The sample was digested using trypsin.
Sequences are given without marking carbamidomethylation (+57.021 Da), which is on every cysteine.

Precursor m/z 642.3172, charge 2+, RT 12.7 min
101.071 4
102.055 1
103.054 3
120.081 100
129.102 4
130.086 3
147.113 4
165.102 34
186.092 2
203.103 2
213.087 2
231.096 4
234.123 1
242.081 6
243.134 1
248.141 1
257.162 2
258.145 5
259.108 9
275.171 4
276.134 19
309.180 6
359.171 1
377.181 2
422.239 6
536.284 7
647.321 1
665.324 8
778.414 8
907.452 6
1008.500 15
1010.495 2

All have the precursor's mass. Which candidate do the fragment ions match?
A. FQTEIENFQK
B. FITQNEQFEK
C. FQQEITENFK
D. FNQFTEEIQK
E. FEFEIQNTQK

A, that is, FQTEIENFQK. Ion matches (b and y): 10 for A, 1 for B, 3 for C, 2 for D and 2 for E.

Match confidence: secure
Explained peaks:
y1 147.11
y2 275.17
y3 422.24
y4 536.28
y5 665.32
y6 778.41
y7 907.45
y8 1008.50
b2 276.13
b3 377.18
y1-H2O 129.10
y1-NH3 130.09
y2-H2O 257.16
y2-NH3 258.15
b2-NH3 259.11
b3-H2O 359.17
a2 248.14
internal-TE-CO 203.10
internal-TE-H2O 213.09
internal-TE 231.10
internal-EI 243.13
Q immonium 101.07
E immonium 102.06
F immonium 120.08